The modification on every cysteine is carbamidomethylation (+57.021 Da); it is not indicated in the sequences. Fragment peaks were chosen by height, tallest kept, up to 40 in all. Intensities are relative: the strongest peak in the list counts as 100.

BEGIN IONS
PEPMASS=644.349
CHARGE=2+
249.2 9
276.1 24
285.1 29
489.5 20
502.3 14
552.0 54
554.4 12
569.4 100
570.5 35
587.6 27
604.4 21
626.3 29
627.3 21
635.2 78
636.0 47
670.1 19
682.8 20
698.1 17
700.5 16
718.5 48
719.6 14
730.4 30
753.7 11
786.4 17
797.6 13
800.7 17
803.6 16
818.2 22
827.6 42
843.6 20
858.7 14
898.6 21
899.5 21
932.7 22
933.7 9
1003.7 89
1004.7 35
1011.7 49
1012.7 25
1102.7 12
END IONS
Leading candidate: NAVAEQADLTKK, secure
Chemical formula: C54H94N16O20 | Intensity explained: 36% | Backbone bonds with an ion: 6 of 11 | Protein match: DNA-binding protein HU (hup, Q99U17) | Protein positions: 8-19 | Protein's organism: Staphylococcus aureus | Precursor neutral mass: 1286.683 Da | Order not shown by the fragments: N1-A2, Q6-A7, L9-K12
Annotation:
m/z 489.5: y4
m/z 604.4: y5
m/z 803.6: y7
m/z 932.7: y8
m/z 1003.7: y9
m/z 1102.7: y10
m/z 552.0: y10++
m/z 285.1: b3
m/z 587.6: y11++ or y5-NH3
m/z 635.2: precursor-H2O++
m/z 933.7: y8 13C
m/z 1004.7: y9 13C

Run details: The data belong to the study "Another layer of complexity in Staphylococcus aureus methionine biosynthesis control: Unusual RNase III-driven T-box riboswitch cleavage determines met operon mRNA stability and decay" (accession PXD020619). The sample derives from Staphylococcus aureus subsp. aureus str. Newman. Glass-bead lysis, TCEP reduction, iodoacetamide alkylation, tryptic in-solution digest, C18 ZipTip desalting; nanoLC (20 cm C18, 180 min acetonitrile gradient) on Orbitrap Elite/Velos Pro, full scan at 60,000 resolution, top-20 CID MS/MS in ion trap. Experimental condition: strain: Newman; material: cells; medium: chemically defined medium without methionine; treatment: methionine addition after methionine deprivation; dose: 10 mM methionine. For digestion, trypsin was used. Expect fragment mass errors of up to 0.5 m/z.